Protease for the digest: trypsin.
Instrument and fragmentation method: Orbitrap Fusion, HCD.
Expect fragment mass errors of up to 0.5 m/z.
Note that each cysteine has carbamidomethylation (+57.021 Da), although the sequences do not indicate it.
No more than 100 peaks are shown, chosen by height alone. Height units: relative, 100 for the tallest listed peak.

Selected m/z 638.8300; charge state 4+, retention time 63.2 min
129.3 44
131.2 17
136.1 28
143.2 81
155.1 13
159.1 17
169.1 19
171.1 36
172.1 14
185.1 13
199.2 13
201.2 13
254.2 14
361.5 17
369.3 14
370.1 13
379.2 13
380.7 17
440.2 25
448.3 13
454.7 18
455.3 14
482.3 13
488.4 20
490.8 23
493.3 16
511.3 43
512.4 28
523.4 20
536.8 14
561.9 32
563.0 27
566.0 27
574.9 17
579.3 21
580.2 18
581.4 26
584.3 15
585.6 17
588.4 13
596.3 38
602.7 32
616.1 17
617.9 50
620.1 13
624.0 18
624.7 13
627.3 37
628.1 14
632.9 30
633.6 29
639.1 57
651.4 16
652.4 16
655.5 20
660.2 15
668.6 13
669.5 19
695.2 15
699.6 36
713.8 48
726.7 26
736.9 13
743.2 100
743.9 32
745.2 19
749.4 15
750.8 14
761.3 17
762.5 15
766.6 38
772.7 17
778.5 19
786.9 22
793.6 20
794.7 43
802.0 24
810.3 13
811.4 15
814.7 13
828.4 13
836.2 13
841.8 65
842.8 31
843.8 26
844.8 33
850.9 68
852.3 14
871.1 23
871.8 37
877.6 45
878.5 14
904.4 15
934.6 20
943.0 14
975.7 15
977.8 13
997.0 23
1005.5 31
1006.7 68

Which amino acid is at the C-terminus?
K = lysine.

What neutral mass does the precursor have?
It comes to 2551.291 Da, via (m/z − 1.00728) × 4.

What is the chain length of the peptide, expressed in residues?
The peptide has 26 residues.

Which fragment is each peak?
y7 761.3
y12^2+ 617.9
y13^2+ +Y 699.6
y14^2+ +S 743.2
y15^2+ +T 793.6
y16^2+ +N 850.9
y21^3+ 713.8
y23^3+ +AS 766.6
b2 +AS 159.1
b8 669.5
a2 131.2
y4 or y9^2+ 488.4
y9 or b21^2+ 975.7
imm. Y 136.1

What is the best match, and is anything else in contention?
- ASPASLAALANTSYSTATISADRGQK - 0.99

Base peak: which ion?
Ion: y14^2+. m/z: 743.2. Corresponds to the last 14 residues (SYSTATISADRGQK), charge 2+.